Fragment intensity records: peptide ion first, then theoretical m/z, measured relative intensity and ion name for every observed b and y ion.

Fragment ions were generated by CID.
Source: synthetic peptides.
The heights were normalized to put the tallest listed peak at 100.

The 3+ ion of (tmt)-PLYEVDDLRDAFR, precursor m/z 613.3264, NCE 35
<pre>
[389.222:100] [y6(2+)]
[393.224:12] [y3]
[440.307:3] [b2]
[446.735:21] [y7(2+)]
[504.249:1] [y8(2+)]
[508.251:5] [y4]
[553.783:12] [y9(2+)]
[603.370:7] [b3]
[665.864:2] [b9(2+)]
[699.836:2] [y11(2+)]
[723.377:21] [b10(2+)]
[732.413:10] [b4]
[758.896:3] [b11(2+)]
[831.481:3] [b5]
[832.430:11] [b12(2+)]
[946.508:9] [b6]
[1061.535:25] [b7]
</pre>

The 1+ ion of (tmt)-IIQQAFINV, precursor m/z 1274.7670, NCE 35
<pre>
[456.338:6] [b2]
[584.397:11] [b3]
[712.456:23] [b4]
[783.493:38] [b5]
[930.561:78] [b6]
[932.520:1] [y8]
[1043.645:100] [b7]
[1157.688:42] [b8]
</pre>

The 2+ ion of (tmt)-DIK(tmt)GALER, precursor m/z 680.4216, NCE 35
<pre>
[304.162:1] [y2]
[345.197:8] [b1]
[417.246:2] [y3]
[458.281:2] [b2]
[472.302:5] [b5(2+)]
[488.283:3] [y4]
[508.327:100] [y7(2+)]
[528.845:5] [b6(2+)]
[545.304:4] [y5]
[593.366:13] [b7(2+)]
[815.539:4] [b3]
[872.561:2] [b4]
[902.562:2] [y6]
[943.598:2] [b5]
[1015.646:7] [y7]
[1056.682:2] [b6]
[1185.724:22] [b7]
</pre>

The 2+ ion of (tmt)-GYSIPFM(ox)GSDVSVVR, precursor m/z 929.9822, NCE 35
<pre>
[287.192:3] [b1]
[373.256:2] [y3]
[450.255:17] [b2]
[460.288:6] [y4]
[537.287:52] [b3]
[559.356:66] [y5]
[605.300:4] [y11(2+)]
[650.371:100] [b4]
[674.383:3] [y6]
[747.424:2] [b5]
[761.415:3] [y7]
[786.890:2] [y14(2+)]
[818.437:11] [y8]
[894.492:10] [b6]
[965.472:3] [y9]
[1041.528:4] [b7]
[1098.549:1] [b8]
[1112.541:3] [y10]
[1185.581:2] [b9]
[1209.593:86] [y11]
[1300.608:34] [b10]
[1322.677:6] [y12]
[1399.677:4] [b11]
[1409.709:9] [y13]
[1486.708:1] [b12]
[1572.773:3] [y14]
[1585.777:2] [b13]
[1684.845:9] [b14]
</pre>

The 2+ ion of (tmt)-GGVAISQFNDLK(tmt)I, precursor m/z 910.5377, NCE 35
<pre>
[287.192:2] [b1]
[344.213:7] [b2]
[443.282:24] [b3]
[489.360:16] [y2]
[514.319:37] [b4]
[602.444:78] [y3]
[627.403:31] [b5]
[689.401:1] [y10(2+)]
[714.435:12] [b6]
[717.471:10] [y4]
[738.935:2] [y11(2+)]
[767.446:2] [y12(2+)]
[831.514:20] [y5]
[842.493:14] [b7]
[844.990:100] [b12(2+)]
[978.582:18] [y6]
[989.562:9] [b8]
[1103.605:9] [b9]
[1106.641:8] [y7]
[1193.673:41] [y8]
[1218.632:74] [b10]
[1306.757:14] [y9]
[1331.716:11] [b11]
[1377.794:16] [y10]
[1476.862:1] [y11]
[1533.884:3] [y12]
</pre>

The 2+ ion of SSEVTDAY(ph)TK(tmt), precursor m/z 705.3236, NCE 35
<pre>
[304.114:14] [b3]
[376.276:38] [y1]
[403.182:32] [b4]
[453.712:5] [y5(2+)]
[477.323:98] [y2]
[504.230:39] [b5]
[553.770:31] [y7(2+)]
[618.292:21] [y8(2+)]
[619.257:29] [b6]
[661.808:23] [y9(2+)]
[690.294:43] [b7]
[720.353:100] [y3]
[791.390:55] [y4]
[906.417:86] [y5]
[933.324:42] [b8]
[1007.465:88] [y6]
[1034.371:11] [b9]
[1106.533:8] [y7]
[1235.576:4] [y8]
</pre>